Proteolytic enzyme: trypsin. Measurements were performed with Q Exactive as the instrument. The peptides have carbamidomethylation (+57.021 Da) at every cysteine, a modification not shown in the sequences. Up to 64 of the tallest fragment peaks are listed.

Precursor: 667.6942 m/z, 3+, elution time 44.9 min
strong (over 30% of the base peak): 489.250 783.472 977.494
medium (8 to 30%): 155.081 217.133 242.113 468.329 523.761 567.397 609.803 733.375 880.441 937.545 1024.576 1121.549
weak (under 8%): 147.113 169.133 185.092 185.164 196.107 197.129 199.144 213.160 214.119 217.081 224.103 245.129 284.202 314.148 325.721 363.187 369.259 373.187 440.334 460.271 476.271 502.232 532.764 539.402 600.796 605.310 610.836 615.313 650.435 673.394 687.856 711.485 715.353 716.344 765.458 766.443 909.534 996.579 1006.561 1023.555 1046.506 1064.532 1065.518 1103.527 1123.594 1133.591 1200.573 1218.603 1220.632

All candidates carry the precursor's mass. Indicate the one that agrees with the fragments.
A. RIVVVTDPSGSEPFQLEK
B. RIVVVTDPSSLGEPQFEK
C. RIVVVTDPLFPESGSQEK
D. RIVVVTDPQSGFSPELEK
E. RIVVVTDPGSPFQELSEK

RIVVVTDPGSPFQELSEK, labeled E. Matching the b and y ions to the spectrum gives 12 for A, 9 for B, 9 for C, 9 for D and 20 for E.

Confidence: firm
Ions assigned: 147.113 = y1; 155.081 = int. PG; 185.092 = int. SP; 185.164 = int. IV-CO; 199.144 = int. VV; 213.160 = int. IV; 217.081 = int. TD; 217.133 = int. PF-CO; 224.103 = int. PGS-H2O; 242.113 = int. PGS; 245.129 = int. PF; 284.202 = b5 2+; 325.721 = b6-H2O 2+; 363.187 = y3; 369.259 = b3; 373.187 = int. PFQ; 440.334 = a4; 460.271 = b9-H2O 2+; 468.329 = b4; 476.271 = y4; 489.250 = y8 2+; 502.232 = int. PFQE; 523.761 = y9-H2O 2+; 532.764 = y9 2+; 539.402 = a5; 567.397 = b5; 600.796 = y11-H2O 2+; 605.310 = y5; 609.803 = y11 2+; 615.313 = int. PFQEL; 650.435 = b6-H2O; 716.344 = y6-NH3; 733.375 = y6; 765.458 = b7-H2O; 766.443 = b7-NH3; 783.472 = b7; 880.441 = y7; 937.545 = b9; 977.494 = y8; 996.579 = a10; 1006.561 = b10-H2O; 1024.576 = b10; 1046.506 = y9-H2O; 1064.532 = y9; 1103.527 = y10-H2O; 1121.549 = y10; 1218.603 = y11